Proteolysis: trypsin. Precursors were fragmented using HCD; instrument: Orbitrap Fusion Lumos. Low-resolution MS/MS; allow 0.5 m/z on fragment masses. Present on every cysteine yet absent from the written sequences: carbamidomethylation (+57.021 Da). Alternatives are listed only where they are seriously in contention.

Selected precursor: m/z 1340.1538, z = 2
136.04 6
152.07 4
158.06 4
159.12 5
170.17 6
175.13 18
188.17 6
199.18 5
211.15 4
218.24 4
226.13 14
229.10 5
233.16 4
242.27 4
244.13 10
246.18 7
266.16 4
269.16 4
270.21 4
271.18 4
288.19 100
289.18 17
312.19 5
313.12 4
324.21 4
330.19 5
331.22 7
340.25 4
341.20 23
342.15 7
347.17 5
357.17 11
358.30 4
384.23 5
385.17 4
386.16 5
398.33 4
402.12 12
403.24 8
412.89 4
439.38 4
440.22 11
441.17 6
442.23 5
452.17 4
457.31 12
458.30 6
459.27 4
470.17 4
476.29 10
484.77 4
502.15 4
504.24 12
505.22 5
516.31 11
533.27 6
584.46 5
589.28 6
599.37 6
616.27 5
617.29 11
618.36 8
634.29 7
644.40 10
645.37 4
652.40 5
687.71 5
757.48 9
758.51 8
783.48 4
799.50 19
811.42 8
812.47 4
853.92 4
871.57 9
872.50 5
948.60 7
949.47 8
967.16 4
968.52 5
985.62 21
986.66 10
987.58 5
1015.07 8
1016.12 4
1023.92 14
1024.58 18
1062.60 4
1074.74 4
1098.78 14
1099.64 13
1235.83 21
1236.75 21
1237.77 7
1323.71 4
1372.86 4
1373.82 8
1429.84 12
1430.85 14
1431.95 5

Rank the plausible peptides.
ASENMTPQDYIGHHLNNLQLDLR (firm, 99%)

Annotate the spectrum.
288.19 = b3 or y2, 1235.83 = y10, 985.62 = y8, 1236.75 = y10 isotope, 175.13 = y1, 1098.78 = y9, 1023.92 = y17^2+, 1430.85 = y12 isotope, 1429.84 = y12, 402.12 = b4, 516.31 = y4, 617.29 = b6-17, 986.66 = y8 isotope, 644.40 = y5, 871.57 = y7, 757.48 = y6, 403.24 = y3, 634.29 = b6, 533.27 = b5, 136.04 = Y immonium, 872.50 = y7 isotope, 616.27 = b6-18, 386.16 = y3-17, 384.23 = b4-18, 968.52 = y8-17, 159.12 = b2, 1372.86 = y11, 158.06 = y1-17, 645.37 = y5 isotope

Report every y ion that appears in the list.
y1, y3, y4, y5, y6, y7, y8, y9, y10, y11, y12 and y17.

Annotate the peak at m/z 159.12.
mz=159.12; ion=b2; description=the first 2 residues (AS), charge 1+